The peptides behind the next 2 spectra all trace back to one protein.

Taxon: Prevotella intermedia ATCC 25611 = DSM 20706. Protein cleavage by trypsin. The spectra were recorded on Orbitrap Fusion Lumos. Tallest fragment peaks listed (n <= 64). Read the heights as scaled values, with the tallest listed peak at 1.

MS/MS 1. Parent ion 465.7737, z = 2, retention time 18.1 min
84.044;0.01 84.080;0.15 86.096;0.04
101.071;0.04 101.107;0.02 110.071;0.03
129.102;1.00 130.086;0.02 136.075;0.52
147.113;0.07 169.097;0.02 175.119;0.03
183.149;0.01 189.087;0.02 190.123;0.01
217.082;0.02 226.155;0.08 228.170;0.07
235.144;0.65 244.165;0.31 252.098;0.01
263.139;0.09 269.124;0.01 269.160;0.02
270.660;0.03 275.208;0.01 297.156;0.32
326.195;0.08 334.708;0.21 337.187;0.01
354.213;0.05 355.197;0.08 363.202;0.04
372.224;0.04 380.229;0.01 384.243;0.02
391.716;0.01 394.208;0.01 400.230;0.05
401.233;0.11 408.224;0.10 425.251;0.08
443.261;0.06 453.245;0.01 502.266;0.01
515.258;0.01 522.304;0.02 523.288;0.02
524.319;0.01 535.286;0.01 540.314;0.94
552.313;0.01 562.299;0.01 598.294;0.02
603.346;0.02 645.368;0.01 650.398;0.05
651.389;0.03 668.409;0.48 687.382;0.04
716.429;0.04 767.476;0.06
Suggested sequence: YVKPAQPK
Confidence in the match: high, 99%
Marked peaks: {"y1": 147.113, "y2": 244.165, "y3": 372.224, "y4": 443.261, "y5": 540.314, "y5^2": 270.660, "y6": 668.409, "y6^2": 334.708, "y7": 767.476, "y7^2": 384.243, "b2": 263.139, "b6": 687.382, "y1-H2O": 129.102, "y1-NH3": 130.086, "y2-H2O": 226.155, "y3-H2O": 354.213, "y3-NH3": 355.197, "y4-H2O": 425.251, "y5-NH3": 523.288, "y6-NH3^2": 326.195, "a2": 235.144, "internal PA": 169.097, "internal VK": 228.170, "internal PAQ": 297.156, "internal PAQP": 394.208, "imm Q-NH3": 84.044, "imm K-NH3": 84.080, "imm Q": 101.071, "imm K": 101.107, "imm Y": 136.075}

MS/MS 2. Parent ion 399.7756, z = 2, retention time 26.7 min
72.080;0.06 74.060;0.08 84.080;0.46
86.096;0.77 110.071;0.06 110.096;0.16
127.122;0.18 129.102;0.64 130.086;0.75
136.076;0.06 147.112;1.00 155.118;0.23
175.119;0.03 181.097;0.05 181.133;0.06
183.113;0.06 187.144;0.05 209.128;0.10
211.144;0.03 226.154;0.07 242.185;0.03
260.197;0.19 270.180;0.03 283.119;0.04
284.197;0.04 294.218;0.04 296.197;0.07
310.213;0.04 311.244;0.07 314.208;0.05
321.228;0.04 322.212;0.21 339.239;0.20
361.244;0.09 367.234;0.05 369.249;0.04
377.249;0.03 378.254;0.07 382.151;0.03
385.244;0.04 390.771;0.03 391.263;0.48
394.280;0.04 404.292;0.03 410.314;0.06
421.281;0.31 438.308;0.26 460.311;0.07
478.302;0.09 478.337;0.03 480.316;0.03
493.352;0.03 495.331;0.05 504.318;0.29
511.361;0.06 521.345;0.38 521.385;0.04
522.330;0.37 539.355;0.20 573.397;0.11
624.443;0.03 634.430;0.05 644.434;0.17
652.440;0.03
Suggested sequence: [Delta:H(2)C(2)]-KAIVTIK
Confidence in the match: fairly high, 90%
Marked peaks: {"y1": 147.112, "y2": 260.197, "y3": 361.244, "y4": 460.311, "y5": 573.397, "y6": 644.434, "b1": 155.118, "b2": 226.154, "b3": 339.239, "b4": 438.308, "b5": 539.355, "b5^2": 270.180, "b6": 652.440, "y1-H2O": 129.102, "y1-NH3": 130.086, "y2-H2O": 242.185, "y6-NH3^2": 314.208, "b2-NH3": 209.128, "b3-H2O": 321.228, "b3-NH3": 322.212, "b4-NH3": 421.281, "b4-NH3^2": 211.144, "b5-H2O": 521.345, "b5-NH3": 522.330, "b6-H2O": 634.430, "a1": 127.122, "a3": 311.244, "a4": 410.314, "a5": 511.361, "a6": 624.443, "parent-H2O^2": 390.771, "parent-NH3^2": 391.263, "internal AIV": 284.197, "internal AIVT": 385.244, "imm V": 72.080, "imm T": 74.060, "imm K-NH3": 84.080, "imm L/I": 86.096}

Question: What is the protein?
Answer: Large ribosomal subunit protein uL23 (rplW, A0A2A6ED28).

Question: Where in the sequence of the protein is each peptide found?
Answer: YVKPAQPK (66-73), KAIVTIK (130-136).

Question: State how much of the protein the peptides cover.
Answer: Coverage: 15 of 147 residues, 10%.